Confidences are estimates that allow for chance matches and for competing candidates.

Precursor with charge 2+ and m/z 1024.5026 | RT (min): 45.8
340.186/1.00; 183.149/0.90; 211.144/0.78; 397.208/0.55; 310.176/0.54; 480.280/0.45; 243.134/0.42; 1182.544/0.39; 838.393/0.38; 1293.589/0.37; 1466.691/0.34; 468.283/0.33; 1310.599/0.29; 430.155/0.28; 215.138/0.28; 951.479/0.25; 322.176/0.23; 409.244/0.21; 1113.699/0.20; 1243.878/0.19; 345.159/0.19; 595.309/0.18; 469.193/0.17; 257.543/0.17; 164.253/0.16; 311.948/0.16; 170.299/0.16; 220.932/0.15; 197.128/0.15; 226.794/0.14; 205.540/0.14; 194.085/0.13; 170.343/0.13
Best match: ELPLEGVQC[+57.0215]AINEDAVYK
Confidence: 0.99
Modifications: carbamidomethylation on C9
Elemental formula: C89H142N22O31S
Theoretical neutral mass: 2046.9932 Da
Error: -1.2 ppm
Bond coverage: 11 of 17
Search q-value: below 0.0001
Protein: UDP-N-acetylmuramate--L-alanine ligase (murC, A5FIY4)
Protein positions: 223-240
Protein's organism: Flavobacterium johnsoniae
Measured neutral mass: 2046.991 Da
Residues whose order the peaks leave open: E1-L2, L4-E5, G6-V7, C9-A10, N12-E13, Y17-K18
Peak labels:
183.149: internal-LP-CO
211.144: internal-LP
215.138: a2
243.134: b2
310.176: y2
322.176: b3-H2O
340.186: b3
345.159: internal-C[+57.0215]AI
397.208: internal-PLEG
409.244: y3
430.155: internal-NEDA
480.280: y4
595.309: y5
838.393: y7
951.479: y8
1182.544: y10
1310.599: y11
1466.691: y13

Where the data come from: Organism of origin: Flavobacterium johnsoniae UW101. Cells fractionated into membrane, soluble and culture fluid; SDS-PAGE, 12 gel bands excised, in-gel trypsin digestion; label-free LC-MS/MS on Orbitrap Fusion Lumos. Sample conditions: strain: UW101; extract: SDS-PAGE gel bands, trypsin digest. Proteins were proteolysed with trypsin. Measurements were performed with Orbitrap Fusion Lumos as the instrument.